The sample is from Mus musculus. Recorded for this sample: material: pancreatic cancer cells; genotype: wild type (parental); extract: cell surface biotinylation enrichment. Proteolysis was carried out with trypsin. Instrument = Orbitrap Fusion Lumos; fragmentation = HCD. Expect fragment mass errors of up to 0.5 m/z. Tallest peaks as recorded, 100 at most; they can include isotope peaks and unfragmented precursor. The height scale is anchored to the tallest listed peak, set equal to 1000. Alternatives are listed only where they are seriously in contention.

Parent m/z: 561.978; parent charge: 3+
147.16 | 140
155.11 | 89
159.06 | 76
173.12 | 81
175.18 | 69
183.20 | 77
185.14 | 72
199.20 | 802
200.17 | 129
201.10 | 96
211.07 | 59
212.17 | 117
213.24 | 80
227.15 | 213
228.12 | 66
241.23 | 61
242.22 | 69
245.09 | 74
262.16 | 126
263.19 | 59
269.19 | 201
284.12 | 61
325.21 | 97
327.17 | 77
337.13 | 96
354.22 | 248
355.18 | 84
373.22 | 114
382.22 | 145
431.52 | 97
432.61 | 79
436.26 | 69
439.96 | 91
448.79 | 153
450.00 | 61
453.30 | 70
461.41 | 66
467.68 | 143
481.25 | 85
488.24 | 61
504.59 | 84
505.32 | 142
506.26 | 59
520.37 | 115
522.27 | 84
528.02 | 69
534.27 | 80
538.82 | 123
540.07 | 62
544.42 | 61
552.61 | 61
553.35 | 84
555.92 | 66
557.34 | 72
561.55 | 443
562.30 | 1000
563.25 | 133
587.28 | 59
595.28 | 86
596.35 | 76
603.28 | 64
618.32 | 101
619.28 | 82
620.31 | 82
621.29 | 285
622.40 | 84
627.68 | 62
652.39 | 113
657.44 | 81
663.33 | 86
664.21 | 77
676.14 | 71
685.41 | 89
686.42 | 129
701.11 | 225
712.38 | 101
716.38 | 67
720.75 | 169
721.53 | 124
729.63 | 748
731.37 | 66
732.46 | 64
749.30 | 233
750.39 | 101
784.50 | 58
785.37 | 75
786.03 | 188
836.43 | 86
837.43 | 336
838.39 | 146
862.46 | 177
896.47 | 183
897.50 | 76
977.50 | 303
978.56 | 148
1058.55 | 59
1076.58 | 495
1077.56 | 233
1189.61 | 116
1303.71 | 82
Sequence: LLGPNIVDLKTEEDK
Estimated confidence: confident, 99%
Next best: none in contention
Elemental formula: C74H126N18O26
Theoretical neutral mass: 1682.9091 Da
Bond coverage: 13 of 14
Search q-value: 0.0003
Stretches of unproven order: none
Fragment ions:
y1+ 147.16
y2+ 262.16
y4+ 520.37
y5+ 621.29
y6+ 749.30
y7+ 862.46
y8+ 977.50
y9+ 1076.58
y9++ 538.82
y10+ 1189.61
y10++ 595.28
y11+ 1303.71
y11++ 652.39
y12++ 701.11
y13++ 729.63
y14++ 786.03
b2+ 227.15
b3+ 284.12
b7++ 354.22
b13++ 712.38
y2-NH3+ 245.09
y3-H2O+ 373.22
y5-H2O+ 603.28
y6-H2O+ 731.37
y9-H2O+ 1058.55
a2+ 199.20
y5+ M+1 622.40
y6+ M+1 750.39
y8+ M+1 978.56
y9+ M+1 1077.56